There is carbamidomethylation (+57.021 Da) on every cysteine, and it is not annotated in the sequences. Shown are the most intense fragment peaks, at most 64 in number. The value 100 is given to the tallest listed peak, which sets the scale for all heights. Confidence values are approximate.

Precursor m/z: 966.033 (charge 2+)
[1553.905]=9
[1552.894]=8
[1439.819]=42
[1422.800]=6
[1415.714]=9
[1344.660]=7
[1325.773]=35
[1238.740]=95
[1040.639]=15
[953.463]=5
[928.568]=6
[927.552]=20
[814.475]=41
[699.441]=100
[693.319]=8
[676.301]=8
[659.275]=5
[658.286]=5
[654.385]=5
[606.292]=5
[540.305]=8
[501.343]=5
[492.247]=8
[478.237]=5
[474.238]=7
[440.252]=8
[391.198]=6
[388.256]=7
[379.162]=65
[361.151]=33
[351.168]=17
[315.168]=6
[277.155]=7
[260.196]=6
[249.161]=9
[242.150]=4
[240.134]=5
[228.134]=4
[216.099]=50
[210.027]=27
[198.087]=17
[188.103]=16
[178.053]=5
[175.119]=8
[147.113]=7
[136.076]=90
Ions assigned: 147.113: y1 +K; 260.196: y2 +L; 388.256: y3 +Q; 501.343: y4 +L; 699.441: y6 +PT; 814.475: y7 +D; 927.552: y8 +L; 1040.639: y9 +L; 1238.740: y11 +PT; 1325.773: y12 +S; 1439.819: y13 +N; 1552.894: y14 +L; 216.099: b2 +NT; 379.162: b3 +Y; 492.247: b4 +L; 606.292: b5 +N; 693.319: b6 +S; 654.385: y12-18^2; 1422.800: y13-17; 198.087: b2-18; 361.151: b3-18; 474.238: b4-18; 676.301: b6-17; 188.103: a2; 351.168: a3; 228.134: int(LN); 242.150: int(LQ); 249.161: int(YL-28); 277.155: int(YL); 315.168: int(LNS); 391.198: int(YLN); 440.252: int(PTLQ); 540.305: int(PTLLD); 136.076: immonium Y; 1553.905: y14 iso1
Candidate sequences:
1. NTYLNSPTLLDPTLQLK (confidence 0.99)
Calculated monoisotopic mass: 1930.0411 Da | Explained intensity: 90% | Cleavages seen: 13 of 16 | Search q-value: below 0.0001 | Observed mass: 1930.051 Da

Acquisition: Proteolysis was carried out with trypsin. The measurements were made on Q Exactive.